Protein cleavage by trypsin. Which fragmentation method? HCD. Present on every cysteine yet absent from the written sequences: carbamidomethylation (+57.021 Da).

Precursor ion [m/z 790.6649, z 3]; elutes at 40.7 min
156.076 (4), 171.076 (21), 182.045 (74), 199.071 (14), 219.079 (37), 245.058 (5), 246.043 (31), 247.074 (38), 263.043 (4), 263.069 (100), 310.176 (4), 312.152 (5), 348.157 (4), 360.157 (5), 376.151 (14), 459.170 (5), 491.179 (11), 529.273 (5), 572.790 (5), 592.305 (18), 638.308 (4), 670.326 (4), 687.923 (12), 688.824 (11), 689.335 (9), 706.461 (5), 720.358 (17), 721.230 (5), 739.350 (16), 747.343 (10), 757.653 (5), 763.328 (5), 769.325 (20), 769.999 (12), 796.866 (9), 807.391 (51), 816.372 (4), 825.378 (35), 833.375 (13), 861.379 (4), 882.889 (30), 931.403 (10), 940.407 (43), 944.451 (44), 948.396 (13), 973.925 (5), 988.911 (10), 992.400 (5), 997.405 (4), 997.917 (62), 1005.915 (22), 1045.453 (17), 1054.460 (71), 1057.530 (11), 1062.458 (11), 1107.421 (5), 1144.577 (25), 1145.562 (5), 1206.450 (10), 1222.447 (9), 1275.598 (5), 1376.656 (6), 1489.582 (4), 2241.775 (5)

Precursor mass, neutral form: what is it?
2368.973 Da, from (m/z − 1.00728) × 3.

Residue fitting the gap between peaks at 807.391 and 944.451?
The observed gap, 137.060, agrees with the residue mass of histidine (H), 137.059.

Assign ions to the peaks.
{"592.305": "y6", "720.358": "y7 +Q", "807.391": "y8 +S", "944.451": "y9 +H", "1057.530": "y10 +L", "529.273": "y10^2", "1144.577": "y11 +S", "572.790": "y11^2", "1275.598": "y12 +M", "638.308": "y12^2", "1376.656": "y13 +T", "688.824": "y13^2", "739.350": "y14^2 +T", "796.866": "y15^2 +D", "825.378": "y16^2 +G", "882.889": "y17^2 +D", "940.407": "y18^2 +D", "997.917": "y19^2 +D", "1054.460": "y20^2 +L", "263.069": "b2 +DM[+15.9949]", "376.151": "b3 +L", "491.179": "b4 +D", "721.230": "b6 +DD", "816.372": "y16-H2O^2", "931.403": "y18-H2O^2", "988.911": "y19-H2O^2", "1045.453": "y20-H2O^2", "199.071": "b2-CH4SO", "245.058": "b2-H2O", "312.152": "b3-CH4SO", "348.157": "a3", "769.325": "parent-CH4SO^3", "219.079": "int MS", "459.170": "int LDDD"}

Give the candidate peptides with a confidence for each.
DM[+15.9949]LDDDGDTTMSLHSQGSATTR (99%)

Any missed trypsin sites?
Count: 0.

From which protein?
C-type lectin domain family 1 member A (CLEC1A, Q8NC01), residues 10 to 31.